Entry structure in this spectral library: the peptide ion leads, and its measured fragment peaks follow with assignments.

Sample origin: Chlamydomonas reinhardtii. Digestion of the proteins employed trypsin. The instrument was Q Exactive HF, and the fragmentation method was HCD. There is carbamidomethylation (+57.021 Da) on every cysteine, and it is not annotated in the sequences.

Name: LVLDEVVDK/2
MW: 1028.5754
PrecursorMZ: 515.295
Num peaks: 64
101.060 8
104.053 6
110.071 4
113.060 12
119.070 4
120.081 18
129.055 12
129.091 8
129.102 35 y1-H2O
130.086 8 y1-NH3
131.070 73
136.076 4
143.117 4
147.102 100
147.113 14 y1
149.081 48
157.097 5
159.113 10
161.092 4
165.103 4
171.113 4
175.119 9
183.113 6
185.117 4
185.148 4
185.165 99 a2
187.095 7
187.109 3
189.086 3
201.124 6
203.128 37
205.107 16
213.159 28 b2
221.138 10
223.117 4
226.118 4
229.119 9
244.128 3 y2-H2O
244.165 7
245.076 6
248.160 6
262.138 10 y2
285.199 4
344.145 6 int(DEV)
358.161 14 int(LDE)
361.209 12 y3
429.234 4
441.199 4
457.228 10 int(VLDE)
459.210 4
460.273 3 y4
523.259 4
589.319 7 y5
615.360 4
666.831 8
704.343 7 y6
715.352 8
759.414 4
817.432 27 y7
819.441 15
830.446 5
841.437 5
916.493 5 y8
917.484 8
Posterior probability: 0.99